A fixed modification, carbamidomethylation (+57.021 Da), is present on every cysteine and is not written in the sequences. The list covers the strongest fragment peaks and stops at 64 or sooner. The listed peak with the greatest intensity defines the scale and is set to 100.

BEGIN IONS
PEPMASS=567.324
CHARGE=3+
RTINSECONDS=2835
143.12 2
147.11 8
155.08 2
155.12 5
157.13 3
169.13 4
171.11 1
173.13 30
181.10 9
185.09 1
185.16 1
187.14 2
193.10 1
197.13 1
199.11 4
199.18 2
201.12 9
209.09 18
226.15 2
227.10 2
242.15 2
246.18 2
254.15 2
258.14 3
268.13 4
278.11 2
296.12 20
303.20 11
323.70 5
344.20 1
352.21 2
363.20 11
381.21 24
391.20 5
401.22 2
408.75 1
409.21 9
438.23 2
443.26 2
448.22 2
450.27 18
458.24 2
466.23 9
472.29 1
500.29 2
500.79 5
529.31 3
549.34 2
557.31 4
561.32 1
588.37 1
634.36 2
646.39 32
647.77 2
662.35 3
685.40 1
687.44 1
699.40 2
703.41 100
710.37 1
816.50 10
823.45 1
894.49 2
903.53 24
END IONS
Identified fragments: {"147.11": "y1", "246.18": "y2", "303.20": "y3", "450.27": "y4", "549.34": "y5", "646.39": "y6", "323.70": "y6^2", "703.41": "y7", "352.21": "y7^2", "816.50": "y8", "408.75": "y8^2", "903.53": "y9", "500.79": "y10^2", "443.26": "y9-18^2", "634.36": "y12-18^2", "561.32": "precursor-18^3", "143.12": "int(VA-28)", "155.08": "int(GP)", "169.13": "int(PV-28)", "171.11": "int(VA)", "173.13": "int(SL-28)", "185.09": "int(PS)", "197.13": "int(PV)", "199.11": "int(EP-28)", "201.12": "int(SL)", "209.09": "int(EP-18)", "227.10": "int(EP)", "254.15": "int(GPV)", "258.14": "int(SLG)", "344.20": "int(PVF)", "401.22": "int(GPVF)", "500.29": "int(PVFGV)"}
Peptide: MVALREPSLGPVFGVK - 99%
Mods: none
Formula: C78H130N20O20S
Theoretical neutral mass: 1698.9491 Da
Explained intensity: 69%

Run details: The protein sample was treated with trypsin for digestion. Fragmentation was carried out by HCD, with Orbitrap Fusion as the instrument.